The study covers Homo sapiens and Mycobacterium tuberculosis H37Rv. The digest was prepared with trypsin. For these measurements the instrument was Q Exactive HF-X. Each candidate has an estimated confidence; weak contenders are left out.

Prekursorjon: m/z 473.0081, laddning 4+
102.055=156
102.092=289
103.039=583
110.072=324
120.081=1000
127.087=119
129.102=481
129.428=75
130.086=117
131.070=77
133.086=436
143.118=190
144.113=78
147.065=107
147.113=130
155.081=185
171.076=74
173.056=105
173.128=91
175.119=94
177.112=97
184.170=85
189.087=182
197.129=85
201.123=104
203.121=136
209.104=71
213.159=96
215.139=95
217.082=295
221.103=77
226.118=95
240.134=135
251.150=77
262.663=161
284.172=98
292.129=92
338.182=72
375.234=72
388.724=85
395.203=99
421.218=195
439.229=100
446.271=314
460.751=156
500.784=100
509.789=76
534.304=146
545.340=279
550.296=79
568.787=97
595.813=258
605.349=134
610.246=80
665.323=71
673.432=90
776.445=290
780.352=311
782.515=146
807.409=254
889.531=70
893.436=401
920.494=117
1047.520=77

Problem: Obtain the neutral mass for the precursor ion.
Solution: 1888.003 Da, the result of (m/z minus 1.00728) times 4.

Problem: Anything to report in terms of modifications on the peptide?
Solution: No reportable modification.

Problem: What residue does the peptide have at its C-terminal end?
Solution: R, arginine.

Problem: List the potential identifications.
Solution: SLHTLFGDELCKVASLR (90%)

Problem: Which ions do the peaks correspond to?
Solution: y1 175.119, y3 375.234, y4 446.271, y5 545.340, y6 673.432, y7 776.445, y7^2+ 388.724, y8 889.531, y9^2+ 509.789, y11^2+ 595.813, b2 201.123, b3 338.182, b4 439.229, y9-H2O^2+ 500.784, b4-H2O 421.218, b5-H2O 534.304, a2 173.128, immonium E 102.055, immonium H 110.072, immonium F 120.081

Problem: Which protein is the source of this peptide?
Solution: Albumin (ALB, P02769, Bos taurus), residues 89 to 105.

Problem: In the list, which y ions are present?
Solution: y1, y3, y4, y5, y6, y7, y8, y9 and y11.

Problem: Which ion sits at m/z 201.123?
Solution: m/z 201.123: b2, the first 2 residues (SL), charge 1+.

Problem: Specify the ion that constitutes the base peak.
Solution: m/z 120.081 is due to immonium F, that is, the immonium ion of phenylalanine.